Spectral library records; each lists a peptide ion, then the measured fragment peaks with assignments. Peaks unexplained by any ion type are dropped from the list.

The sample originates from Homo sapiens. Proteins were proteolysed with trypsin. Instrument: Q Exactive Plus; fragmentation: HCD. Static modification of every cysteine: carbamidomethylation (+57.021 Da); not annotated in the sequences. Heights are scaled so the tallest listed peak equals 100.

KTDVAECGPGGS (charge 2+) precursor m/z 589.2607
101.108	15 <a1>
102.055	23 <immonium E>
106.050	27 <y1>
145.061	42 <y2-H2O>
163.071	30 <y2>
202.082	13 <y3-H2O>
212.103	40 <int(GPG)>
269.125	14 <int(GPGG)>
299.136	32 <y4-H2O>
317.145	100 <y4>
345.176	19 <b3>
356.155	27 <y5-H2O>
374.167	45 <y5>
444.245	28 <b4>
515.283	27 <b5>
516.191	13 <y6-H2O>
534.196	24 <y6>
644.330	21 <b6>
843.365	23 <b8-H2O>
861.377	80 <b8>
1015.445	13 <b10>
Estimated probability: 0.99